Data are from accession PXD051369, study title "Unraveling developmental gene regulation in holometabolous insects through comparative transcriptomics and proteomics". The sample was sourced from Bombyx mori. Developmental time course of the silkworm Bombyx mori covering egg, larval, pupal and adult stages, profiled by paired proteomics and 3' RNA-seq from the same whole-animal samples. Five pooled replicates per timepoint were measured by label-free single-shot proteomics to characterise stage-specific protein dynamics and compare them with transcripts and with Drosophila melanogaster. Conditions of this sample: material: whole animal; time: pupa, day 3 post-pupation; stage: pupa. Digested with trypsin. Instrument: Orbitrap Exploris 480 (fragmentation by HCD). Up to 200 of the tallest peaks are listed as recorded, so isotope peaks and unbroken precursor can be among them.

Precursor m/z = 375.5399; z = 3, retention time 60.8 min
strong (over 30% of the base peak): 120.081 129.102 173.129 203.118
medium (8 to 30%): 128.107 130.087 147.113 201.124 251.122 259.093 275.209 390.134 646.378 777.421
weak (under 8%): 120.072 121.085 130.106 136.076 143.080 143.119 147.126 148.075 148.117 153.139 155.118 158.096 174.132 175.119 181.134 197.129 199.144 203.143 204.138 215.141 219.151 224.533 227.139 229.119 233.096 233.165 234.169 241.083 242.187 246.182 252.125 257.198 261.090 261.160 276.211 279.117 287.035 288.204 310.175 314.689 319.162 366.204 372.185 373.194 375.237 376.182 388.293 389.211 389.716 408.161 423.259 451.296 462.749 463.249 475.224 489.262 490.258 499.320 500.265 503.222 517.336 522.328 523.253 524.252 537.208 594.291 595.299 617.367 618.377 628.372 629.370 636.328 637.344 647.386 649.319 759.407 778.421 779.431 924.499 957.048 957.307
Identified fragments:
  147.113 y1 +K
  275.209 y2 +K
  388.293 y3 +I
  517.336 y4 +E
  646.378 y5 +E
  777.421 y6 +M
  389.211 y6^2
  462.749 y7^2 +F
  201.124 b2 +SL
  129.102 y1-18
  130.087 y1-17
  257.198 y2-18
  499.320 y4-18
  628.372 y5-18
  314.689 y5-18^2
  759.407 y6-18
  173.129 a2
  233.096 int. ME-28
  233.165 int. LF-28
  241.083 int. EE-18
  242.187 int. IK
  251.122 int. FM-28
  259.093 int. EE
  261.090 int. ME
  261.160 int. LF
  279.117 int. FM
  390.134 int. MEE
  408.161 int. FME
  503.222 int. MEEI
  120.081 immonium F
  121.085 immonium F+i
  130.106 y1-18+i
  148.117 y1+i
  174.132 a2+i
  234.169 int. LF-28+i
  252.125 int. FM-28+i
  276.211 y2+i
  389.716 y6^2+i
  463.249 y7^2+i
  629.370 y5-18+i
  647.386 y5+i
  778.421 y6+i
  779.431 y6+2i
Sequence: SLFMEEIKK - 99%
Elemental formula: C51H85N11O15S
Calculated mass: 1123.5947 Da
Explained intensity: 73%
Protein: CHK kinase-like domain-containing protein (101744771, A0A8R2DNN7)
Location: 354-362
Organism: Bombyx mori
Observed mass: 1123.598 Da